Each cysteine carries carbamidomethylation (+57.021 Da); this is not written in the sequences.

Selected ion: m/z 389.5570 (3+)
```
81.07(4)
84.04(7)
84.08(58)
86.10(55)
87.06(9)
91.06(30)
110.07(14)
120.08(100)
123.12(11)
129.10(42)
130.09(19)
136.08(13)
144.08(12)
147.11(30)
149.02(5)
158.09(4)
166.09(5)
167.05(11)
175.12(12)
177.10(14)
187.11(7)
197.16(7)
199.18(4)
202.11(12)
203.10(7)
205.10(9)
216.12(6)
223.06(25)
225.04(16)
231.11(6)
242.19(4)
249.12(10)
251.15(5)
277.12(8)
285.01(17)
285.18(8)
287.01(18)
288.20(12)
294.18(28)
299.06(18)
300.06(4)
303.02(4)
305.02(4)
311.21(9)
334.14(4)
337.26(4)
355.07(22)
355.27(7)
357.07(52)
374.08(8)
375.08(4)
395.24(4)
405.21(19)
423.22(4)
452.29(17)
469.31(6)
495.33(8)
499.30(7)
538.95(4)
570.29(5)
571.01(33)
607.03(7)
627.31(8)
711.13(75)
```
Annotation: y1 at 147.11, y2 at 294.18, y3 at 423.22, y4 at 570.29, y5 at 627.31, b2 at 242.19, b3 at 355.27, b4 at 469.31, y1-H2O at 129.10, y1-NH3 at 130.09, y3-H2O at 405.21, b3-H2O at 337.26, b4-NH3 at 452.29, GFE internal at 334.14, immonium E-H2O at 84.04, immonium K-NH3 at 84.08, immonium L/I at 86.10, immonium N at 87.06, immonium F at 120.08
Rank 1: KLLNAGFEFK
Chance of being right: 0.99
Alternative assignments: n/a
Modified residues: none; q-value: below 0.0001; Precursor neutral mass: 1165.649 Da; Residues whose order the peaks leave open: K1-L2

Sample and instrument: The specimen is from Schistosoma mansoni. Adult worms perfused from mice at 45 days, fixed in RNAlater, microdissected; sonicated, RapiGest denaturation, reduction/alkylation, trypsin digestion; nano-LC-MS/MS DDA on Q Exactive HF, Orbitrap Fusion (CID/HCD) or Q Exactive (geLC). Recorded for this sample: material: male head; time: adult, 45 days after mouse infection; sex: male. The sample was digested using trypsin.